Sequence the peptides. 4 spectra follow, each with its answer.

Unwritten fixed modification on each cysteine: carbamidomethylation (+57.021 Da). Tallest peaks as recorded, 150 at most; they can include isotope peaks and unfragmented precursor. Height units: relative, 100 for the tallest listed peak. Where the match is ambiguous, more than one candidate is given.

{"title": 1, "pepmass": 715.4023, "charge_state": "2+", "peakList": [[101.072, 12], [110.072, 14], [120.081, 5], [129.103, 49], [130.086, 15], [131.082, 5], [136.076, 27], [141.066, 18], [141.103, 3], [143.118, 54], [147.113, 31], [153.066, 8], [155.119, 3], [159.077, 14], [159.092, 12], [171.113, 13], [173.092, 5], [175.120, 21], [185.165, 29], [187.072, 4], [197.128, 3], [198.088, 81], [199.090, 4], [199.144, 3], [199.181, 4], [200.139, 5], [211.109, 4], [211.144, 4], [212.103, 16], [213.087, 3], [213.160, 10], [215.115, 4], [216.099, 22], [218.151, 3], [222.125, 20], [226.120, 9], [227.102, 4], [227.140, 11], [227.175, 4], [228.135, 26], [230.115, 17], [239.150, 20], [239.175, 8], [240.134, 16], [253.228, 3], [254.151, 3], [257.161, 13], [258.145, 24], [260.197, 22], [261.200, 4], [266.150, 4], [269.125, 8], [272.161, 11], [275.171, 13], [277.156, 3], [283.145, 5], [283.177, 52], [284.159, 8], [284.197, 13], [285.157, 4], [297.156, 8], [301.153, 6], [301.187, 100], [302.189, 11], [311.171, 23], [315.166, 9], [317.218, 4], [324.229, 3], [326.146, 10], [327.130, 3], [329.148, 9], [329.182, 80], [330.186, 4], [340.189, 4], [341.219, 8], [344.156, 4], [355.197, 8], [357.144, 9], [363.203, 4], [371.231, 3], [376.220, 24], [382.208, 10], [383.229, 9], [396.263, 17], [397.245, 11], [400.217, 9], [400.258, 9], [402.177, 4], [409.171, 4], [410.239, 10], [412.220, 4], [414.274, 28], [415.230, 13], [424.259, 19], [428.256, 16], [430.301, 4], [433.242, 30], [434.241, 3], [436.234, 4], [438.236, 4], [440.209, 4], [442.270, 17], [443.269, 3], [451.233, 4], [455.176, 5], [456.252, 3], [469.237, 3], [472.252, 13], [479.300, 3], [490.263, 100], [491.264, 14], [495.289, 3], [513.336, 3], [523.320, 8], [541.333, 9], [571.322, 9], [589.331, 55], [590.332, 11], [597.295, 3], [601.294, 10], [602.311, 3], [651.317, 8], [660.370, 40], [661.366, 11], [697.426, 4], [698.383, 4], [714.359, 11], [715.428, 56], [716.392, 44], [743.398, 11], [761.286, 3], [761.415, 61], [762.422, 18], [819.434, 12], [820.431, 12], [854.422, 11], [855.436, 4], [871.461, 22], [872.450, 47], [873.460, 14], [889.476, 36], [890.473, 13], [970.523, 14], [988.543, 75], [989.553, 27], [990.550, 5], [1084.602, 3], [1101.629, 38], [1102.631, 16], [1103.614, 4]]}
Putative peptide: GTGIIVQTAVGGTQK
How sure: confident, 99%
Calculated monoisotopic mass: 1428.7936 Da; Error: -2.5 ppm; Explained intensity: 68%; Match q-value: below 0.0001
What each peak is: 101.072 (Imm-Q), 129.103 (y1-H2O), 130.086 (y1-NH3), 131.082 (a2), 141.066 (b2-H2O), 143.118 (internal GI-CO), 147.113 (y1), 159.077 (b2), 171.113 (internal GI), 173.092 (internal TA), 185.165 (internal IV-CO), 198.088 (b3-H2O), 199.090 (b3-H2O iso1), 199.181 (internal II-CO), 200.139 (internal VQ-CO), 212.103 (internal QT-H2O), 213.160 (internal IV), 216.099 (b3), 227.175 (internal II), 228.135 (internal VQ), 230.115 (internal QT), 254.151 (internal TGI-H2O), 257.161 (y2-H2O), 258.145 (y2-NH3), 272.161 (internal TGI), 275.171 (y2), 284.197 (internal GII), 285.157 (internal AVGG), 301.153 (internal QTA), 301.187 (a4), 302.189 (a4 iso1), 311.171 (b4-H2O), 315.166 (internal VGGT), 329.182 (b4), 330.186 (b4 iso1), 341.219 (internal IVQ), 344.156 (internal GGTQ), 376.220 (y3), 400.217 (internal VQTA), 414.274 (a5), 415.230 (y4-H2O), 424.259 (b5-H2O), 433.242 (y4), 434.241 (y4 iso1), 436.234 (y9-H2O^2), 442.270 (b5), 443.269 (b5 iso1), 472.252 (y5-H2O), 490.263 (y5), 491.264 (y5 iso1), 523.320 (b6-H2O), 541.333 (b6), 571.322 (y6-H2O), 589.331 (y6), 590.332 (y6 iso1), 660.370 (y7), 761.415 (y8), 762.422 (y8 iso1), 871.461 (y9-H2O), 872.450 (y9-NH3), 873.460 (y9-NH3 iso1), 889.476 (y9), 890.473 (y9 iso1), 988.543 (y10), 989.553 (y10 iso1), 990.550 (y10 iso2), 1084.602 (y11-NH3), 1101.629 (y11), 1102.631 (y11 iso1)

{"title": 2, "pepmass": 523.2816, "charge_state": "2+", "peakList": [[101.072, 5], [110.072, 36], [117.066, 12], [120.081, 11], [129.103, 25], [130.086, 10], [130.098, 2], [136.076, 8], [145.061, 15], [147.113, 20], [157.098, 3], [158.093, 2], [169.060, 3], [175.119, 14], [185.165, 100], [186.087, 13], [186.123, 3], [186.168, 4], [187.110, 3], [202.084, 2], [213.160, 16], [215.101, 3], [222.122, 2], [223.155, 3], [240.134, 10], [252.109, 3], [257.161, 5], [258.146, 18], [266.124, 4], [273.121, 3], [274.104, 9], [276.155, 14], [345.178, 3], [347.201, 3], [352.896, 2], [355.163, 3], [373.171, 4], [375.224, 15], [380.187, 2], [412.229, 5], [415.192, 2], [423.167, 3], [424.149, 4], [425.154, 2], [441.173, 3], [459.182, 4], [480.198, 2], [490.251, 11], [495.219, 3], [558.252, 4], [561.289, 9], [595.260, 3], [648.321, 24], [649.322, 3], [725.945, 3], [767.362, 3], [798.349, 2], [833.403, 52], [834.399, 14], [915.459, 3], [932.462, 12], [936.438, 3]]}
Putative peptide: IVGQSADVEK
How sure: confident, 99%
Calculated monoisotopic mass: 1044.5451 Da; Error: +3.4 ppm; Explained intensity: 67%; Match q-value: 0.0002
What each peak is: 101.072 (Imm-Q), 129.103 (y1-H2O), 130.086 (y1-NH3), 147.113 (y1), 157.098 (internal VG), 158.093 (internal GQ-CO), 185.165 (a2), 186.087 (internal GQ), 186.168 (a2 iso1), 187.110 (internal DV-CO), 213.160 (b2), 215.101 (internal DV), 258.146 (y2-H2O), 273.121 (internal GQS), 274.104 (internal SAD), 276.155 (y2), 373.171 (internal SADV), 375.224 (y3), 490.251 (y4), 561.289 (y5), 648.321 (y6), 649.322 (y6 iso1), 833.403 (y8), 834.399 (y8 iso1), 932.462 (y9)

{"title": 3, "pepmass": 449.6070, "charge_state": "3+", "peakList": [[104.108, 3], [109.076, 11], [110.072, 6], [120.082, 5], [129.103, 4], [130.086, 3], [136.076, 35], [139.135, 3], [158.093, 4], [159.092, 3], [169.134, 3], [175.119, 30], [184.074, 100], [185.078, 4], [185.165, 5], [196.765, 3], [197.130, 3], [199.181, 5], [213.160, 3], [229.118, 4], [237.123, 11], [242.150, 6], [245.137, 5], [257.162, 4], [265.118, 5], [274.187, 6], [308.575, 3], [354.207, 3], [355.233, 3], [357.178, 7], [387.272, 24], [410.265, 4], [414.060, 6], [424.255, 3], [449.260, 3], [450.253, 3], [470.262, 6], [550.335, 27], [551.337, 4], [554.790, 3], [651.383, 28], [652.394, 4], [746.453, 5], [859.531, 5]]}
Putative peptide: AGLIDLLTYIVR
How sure: confident, 99%
Calculated monoisotopic mass: 1345.7969 Da; Error: +1.7 ppm; Explained intensity: 51%; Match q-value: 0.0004
What each peak is: 136.076 (Imm-Y), 158.093 (y1-NH3), 175.119 (y1), 185.165 (internal IV-CO), 213.160 (internal IV), 229.118 (internal ID), 237.123 (internal TY-CO), 242.150 (b3), 257.162 (y2-NH3), 265.118 (internal TY), 274.187 (y2), 355.233 (b4), 387.272 (y3), 470.262 (b5), 550.335 (y4), 551.337 (y4 iso1), 651.383 (y5), 746.453 (y6-H2O)

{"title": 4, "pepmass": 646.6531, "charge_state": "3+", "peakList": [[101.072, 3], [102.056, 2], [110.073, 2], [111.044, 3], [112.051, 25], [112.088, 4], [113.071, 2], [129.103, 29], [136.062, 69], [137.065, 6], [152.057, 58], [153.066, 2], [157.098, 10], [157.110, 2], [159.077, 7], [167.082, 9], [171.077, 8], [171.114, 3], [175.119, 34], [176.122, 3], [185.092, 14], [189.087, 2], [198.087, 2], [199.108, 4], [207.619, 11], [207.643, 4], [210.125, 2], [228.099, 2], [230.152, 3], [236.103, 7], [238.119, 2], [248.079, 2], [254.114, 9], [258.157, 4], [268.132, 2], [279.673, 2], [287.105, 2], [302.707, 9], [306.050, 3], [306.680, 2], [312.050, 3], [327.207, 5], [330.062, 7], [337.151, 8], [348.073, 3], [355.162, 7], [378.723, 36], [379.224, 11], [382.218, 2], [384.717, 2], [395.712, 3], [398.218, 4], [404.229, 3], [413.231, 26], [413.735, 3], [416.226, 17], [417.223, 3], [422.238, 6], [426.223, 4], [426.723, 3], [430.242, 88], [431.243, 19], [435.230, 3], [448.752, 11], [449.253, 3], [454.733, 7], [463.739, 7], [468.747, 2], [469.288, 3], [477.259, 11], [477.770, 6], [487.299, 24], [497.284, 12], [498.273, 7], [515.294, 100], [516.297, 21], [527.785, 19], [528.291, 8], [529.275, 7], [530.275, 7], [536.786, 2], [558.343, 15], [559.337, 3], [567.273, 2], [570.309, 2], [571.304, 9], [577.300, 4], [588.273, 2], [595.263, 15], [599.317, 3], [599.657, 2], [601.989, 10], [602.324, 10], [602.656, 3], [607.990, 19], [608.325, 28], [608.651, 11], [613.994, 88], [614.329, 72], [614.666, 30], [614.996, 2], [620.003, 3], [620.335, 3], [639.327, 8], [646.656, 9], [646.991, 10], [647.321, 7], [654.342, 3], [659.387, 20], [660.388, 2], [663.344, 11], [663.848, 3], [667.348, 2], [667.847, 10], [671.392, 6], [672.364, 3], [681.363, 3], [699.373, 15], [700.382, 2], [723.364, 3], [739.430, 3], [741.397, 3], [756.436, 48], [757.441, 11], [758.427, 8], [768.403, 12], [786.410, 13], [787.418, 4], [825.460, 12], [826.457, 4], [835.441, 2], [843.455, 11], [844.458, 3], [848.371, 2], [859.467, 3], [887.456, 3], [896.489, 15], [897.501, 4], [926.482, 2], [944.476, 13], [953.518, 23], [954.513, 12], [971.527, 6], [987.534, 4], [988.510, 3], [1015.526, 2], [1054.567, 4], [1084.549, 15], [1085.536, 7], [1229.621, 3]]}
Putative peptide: RTSAVPSSTGAS[Phospho]PTKPSAR
How sure: confident, 99%
Calculated monoisotopic mass: 1936.9368 Da; Error: +0.4 ppm; Explained intensity: 65%
What each peak is: 112.088 (Imm-R-NH3), 157.098 (internal PS-CO), 157.110 (y1-H2O), 159.077 (internal SA), 167.082 (internal PS-H2O), 171.077 (internal TS-H2O), 171.114 (internal AV), 175.119 (y1), 176.122 (y1 iso1), 185.092 (internal PS), 189.087 (internal TS), 199.108 (internal PT), 230.152 (internal TK), 258.157 (b2), 279.673 (y5^2), 306.680 (b6^2), 378.723 (y7^2), 379.224 (y7^2 iso1), 398.218 (b4-H2O), 413.231 (y8-H3PO4^2), 413.735 (y8-H3PO4^2 iso1), 416.226 (b4), 430.242 (y4), 431.243 (y4 iso1), 435.230 (b9-H2O^2), 448.752 (y9-H3PO4^2), 449.253 (y9-H3PO4^2 iso1), 463.739 (b10-H2O^2), 477.259 (y10-H3PO4^2), 487.299 (a5), 497.284 (b5-H2O), 498.273 (b5-NH3), 515.294 (b5), 516.297 (b5 iso1), 527.785 (y11-H3PO4^2), 528.291 (y11-H3PO4^2 iso1), 558.343 (y5), 571.304 (y12-H3PO4^2), 613.994 (prec-H3PO4^3), 614.329 (prec-H3PO4^3 iso1), 614.666 (prec-H3PO4^3 iso2), 614.996 (prec-H3PO4^3 iso3), 646.656 (prec^3), 646.991 (prec^3 iso1), 647.321 (prec^3 iso2), 659.387 (y6), 660.388 (y6 iso1), 663.344 (y14-H3PO4^2), 663.848 (y14-H3PO4^2 iso1), 681.363 (b7-H2O), 699.373 (b7), 700.382 (b7 iso1), 756.436 (y7), 757.441 (y7 iso1), 768.403 (b8-H2O), 786.410 (b8), 787.418 (b8 iso1), 825.460 (y8-H3PO4), 826.457 (y8-H3PO4 iso1), 859.467 (a9), 887.456 (b9), 896.489 (y9-H3PO4), 926.482 (b10-H2O), 944.476 (b10), 953.518 (y10-H3PO4), 954.513 (y10-H3PO4 iso1), 1015.526 (b11), 1054.567 (y11-H3PO4), 1084.549 (b12-H3PO4)

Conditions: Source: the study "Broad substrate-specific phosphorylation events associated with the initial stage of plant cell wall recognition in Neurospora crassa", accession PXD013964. The sample was taken from Neurospora crassa. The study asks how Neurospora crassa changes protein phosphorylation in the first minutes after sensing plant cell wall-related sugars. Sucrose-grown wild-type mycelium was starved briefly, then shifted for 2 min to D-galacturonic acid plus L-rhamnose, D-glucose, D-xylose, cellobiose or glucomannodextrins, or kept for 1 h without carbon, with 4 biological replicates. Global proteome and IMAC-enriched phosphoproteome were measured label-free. Proteolysis: trypsin. Mass spectrometer: Q Exactive.